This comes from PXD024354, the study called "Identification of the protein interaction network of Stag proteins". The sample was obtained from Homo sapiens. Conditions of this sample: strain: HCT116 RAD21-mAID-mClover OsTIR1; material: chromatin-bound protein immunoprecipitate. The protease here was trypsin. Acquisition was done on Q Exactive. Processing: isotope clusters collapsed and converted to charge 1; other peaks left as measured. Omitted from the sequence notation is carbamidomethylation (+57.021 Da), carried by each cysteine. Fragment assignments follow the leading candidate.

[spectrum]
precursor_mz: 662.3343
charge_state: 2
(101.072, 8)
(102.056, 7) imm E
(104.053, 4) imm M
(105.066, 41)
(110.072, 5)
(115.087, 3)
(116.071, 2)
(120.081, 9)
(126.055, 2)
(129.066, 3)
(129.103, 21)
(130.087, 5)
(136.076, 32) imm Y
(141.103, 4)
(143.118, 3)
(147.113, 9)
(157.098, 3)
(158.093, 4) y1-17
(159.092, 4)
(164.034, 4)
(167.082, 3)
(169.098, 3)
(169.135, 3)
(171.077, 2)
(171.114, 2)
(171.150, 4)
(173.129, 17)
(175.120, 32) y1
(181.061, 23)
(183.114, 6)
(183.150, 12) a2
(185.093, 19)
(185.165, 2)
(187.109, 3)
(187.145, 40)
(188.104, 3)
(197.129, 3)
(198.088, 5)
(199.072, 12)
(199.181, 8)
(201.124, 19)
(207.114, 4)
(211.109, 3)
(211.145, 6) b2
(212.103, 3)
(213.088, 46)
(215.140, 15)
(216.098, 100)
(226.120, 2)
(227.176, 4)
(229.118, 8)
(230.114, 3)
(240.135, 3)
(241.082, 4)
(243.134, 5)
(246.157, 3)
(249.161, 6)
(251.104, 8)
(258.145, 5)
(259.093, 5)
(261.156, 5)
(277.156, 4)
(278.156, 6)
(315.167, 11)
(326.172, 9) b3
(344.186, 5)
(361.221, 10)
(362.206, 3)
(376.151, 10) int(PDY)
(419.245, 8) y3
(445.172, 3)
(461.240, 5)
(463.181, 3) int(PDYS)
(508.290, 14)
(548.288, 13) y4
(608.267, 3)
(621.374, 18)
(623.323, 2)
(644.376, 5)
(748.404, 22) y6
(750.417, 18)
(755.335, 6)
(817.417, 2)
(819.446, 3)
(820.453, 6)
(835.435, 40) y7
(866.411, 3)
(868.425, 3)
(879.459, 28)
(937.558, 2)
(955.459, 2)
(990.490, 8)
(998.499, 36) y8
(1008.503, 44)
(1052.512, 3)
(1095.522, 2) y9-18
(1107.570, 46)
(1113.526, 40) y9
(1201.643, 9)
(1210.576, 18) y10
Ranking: {"LPDYSSIEIMR": "99%"}
Elemental formula: C58H94N14O19S
Mass error: +0.0 ppm
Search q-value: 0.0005
Organism: Homo sapiens